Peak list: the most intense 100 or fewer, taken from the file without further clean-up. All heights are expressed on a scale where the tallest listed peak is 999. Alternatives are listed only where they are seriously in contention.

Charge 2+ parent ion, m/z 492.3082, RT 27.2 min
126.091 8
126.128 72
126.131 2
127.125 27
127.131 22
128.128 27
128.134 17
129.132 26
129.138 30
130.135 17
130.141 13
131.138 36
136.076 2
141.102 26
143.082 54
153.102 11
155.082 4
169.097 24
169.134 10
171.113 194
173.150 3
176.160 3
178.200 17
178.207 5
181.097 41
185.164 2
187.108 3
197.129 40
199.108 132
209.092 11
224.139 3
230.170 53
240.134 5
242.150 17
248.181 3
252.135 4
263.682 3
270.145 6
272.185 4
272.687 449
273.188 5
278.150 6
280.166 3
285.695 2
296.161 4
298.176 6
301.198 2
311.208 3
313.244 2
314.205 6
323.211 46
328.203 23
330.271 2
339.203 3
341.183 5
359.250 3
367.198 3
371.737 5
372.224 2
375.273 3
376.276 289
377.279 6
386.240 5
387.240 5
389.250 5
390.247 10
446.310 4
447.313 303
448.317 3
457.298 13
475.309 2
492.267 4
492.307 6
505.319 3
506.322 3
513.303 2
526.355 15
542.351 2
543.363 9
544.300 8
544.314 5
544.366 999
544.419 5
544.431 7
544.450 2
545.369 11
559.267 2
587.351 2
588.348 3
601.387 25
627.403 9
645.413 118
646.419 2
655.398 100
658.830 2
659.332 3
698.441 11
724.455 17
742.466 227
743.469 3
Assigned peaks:
ion	m/z
y1 +K[TMT6plex]	376.276
y2 +A	447.313
y3 +P	544.366
y4 +T	645.413
y4^2+	323.211
y5 +P	742.466
y5^2+	371.737
b2 +AA	143.082
b3 +V	242.150
b4 +P	339.203
y1-17	359.250
y3-18	526.355
y4-18	627.403
y4-18^2+	314.205
y5-18	724.455
b3-18	224.139
a4	311.208
precursor^2+	492.307
int PA-28	141.102
int PA	169.097
int VP-28	169.134
int AV	171.113
int PT-18	181.097
int VP	197.129
int PT	199.108
int TPA-18	252.135
int TPA	270.145
int PTP-18	278.150
int VPT-18	280.166
int PTP	296.161
int VPT	298.176
int PTPA	367.198
whole tag	230.170
reporter	126.128
reporter	126.131
reporter	127.125
reporter	127.131
reporter	128.128
reporter	128.134
reporter	129.132
reporter	129.138
reporter	130.135
reporter	130.141
reporter	131.138
y1 isotope	377.279
y2 isotope	448.317
y4 isotope	646.419
y5 isotope	743.469
Best match: AAVPTPAK[TMT6plex]
Confidence in the match: confident
Modified residues: a TMT 6/10/11-plex tag on K8
Theoretical neutral mass: 982.6014 Da
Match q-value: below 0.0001
Source protein: Nucleolin (Ncl, P09405)
Position in protein: 72-79

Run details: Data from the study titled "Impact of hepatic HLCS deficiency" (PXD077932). In terms of species, the sample is from Mus musculus. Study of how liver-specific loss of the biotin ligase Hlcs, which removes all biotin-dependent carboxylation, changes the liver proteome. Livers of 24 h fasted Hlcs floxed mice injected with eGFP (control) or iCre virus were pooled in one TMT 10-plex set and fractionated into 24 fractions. Digest: trypsin. Spectra were recorded on Orbitrap Fusion Lumos using HCD fragmentation.